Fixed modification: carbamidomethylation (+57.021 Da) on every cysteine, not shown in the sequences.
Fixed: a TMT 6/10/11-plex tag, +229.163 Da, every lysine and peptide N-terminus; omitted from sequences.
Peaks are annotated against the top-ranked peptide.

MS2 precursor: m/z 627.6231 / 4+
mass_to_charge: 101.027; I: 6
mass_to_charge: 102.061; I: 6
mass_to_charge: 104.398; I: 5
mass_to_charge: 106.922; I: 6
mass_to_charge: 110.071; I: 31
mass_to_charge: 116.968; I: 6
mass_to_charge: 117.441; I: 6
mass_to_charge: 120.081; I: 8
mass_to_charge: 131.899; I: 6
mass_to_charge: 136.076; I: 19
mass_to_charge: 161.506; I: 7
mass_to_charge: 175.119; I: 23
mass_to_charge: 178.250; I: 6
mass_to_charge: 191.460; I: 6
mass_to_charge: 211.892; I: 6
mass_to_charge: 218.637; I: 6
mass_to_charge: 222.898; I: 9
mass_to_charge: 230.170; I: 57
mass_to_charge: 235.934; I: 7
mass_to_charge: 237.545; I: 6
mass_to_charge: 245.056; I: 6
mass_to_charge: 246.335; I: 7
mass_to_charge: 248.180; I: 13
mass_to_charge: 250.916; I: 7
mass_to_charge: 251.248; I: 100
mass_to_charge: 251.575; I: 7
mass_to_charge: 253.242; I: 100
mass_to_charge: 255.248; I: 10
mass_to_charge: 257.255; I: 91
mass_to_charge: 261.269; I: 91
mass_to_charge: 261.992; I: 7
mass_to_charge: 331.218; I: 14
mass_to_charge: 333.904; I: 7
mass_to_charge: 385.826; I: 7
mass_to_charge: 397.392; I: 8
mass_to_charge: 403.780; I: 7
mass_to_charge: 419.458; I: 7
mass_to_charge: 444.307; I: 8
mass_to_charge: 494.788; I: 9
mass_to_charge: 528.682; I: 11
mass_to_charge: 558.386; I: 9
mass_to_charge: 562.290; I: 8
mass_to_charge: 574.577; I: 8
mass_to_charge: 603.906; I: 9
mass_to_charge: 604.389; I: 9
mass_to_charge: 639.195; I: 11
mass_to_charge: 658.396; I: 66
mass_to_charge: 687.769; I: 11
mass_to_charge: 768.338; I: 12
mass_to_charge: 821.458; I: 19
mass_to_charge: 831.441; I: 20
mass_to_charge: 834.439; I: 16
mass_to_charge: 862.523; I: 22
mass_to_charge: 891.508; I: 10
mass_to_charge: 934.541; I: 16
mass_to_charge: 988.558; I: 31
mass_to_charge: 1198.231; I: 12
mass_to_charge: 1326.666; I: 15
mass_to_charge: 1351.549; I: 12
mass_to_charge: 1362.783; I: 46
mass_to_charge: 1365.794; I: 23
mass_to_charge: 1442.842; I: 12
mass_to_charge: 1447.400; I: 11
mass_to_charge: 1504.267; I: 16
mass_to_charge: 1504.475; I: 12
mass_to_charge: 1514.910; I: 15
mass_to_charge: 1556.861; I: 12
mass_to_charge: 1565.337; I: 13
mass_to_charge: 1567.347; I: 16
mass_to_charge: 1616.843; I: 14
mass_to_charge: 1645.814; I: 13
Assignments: {"175.119": "y1", "891.508": "y5", "988.558": "y6", "494.788": "y6²⁺", "331.218": "b1", "444.307": "b2", "658.396": "b4", "821.458": "b5", "934.541": "b6", "1442.842": "y8-H2O", "136.076": "immonium Y", "230.170": "intact tag"}
Candidate: TIVDYILKDPTEKER (confidence 99%)
Modifications: only the fixed ones
Chemical formula: C105[13C]12H194N23[15N]3O33
Mass error: +0.7 ppm
Matched intensity: 22%
Cleavages seen: 8 of 14

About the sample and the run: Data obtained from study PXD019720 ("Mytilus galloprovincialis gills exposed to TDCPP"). The sample is from Mytilus galloprovincialis. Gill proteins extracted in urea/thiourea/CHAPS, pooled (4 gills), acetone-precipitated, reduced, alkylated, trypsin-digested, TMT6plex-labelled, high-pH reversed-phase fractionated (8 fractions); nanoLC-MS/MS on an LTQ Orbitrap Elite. Recorded for this sample: run type: fraction series; material: gills; mixed conditions: control, solvent control (acetone) and TDCPP 10 µg/L at 7 and 28 days; extract: high pH reversed-phase peptide fraction; fraction: fraction 6. Digestion of the proteins employed trypsin. Acquisition instrument: LTQ Orbitrap Elite.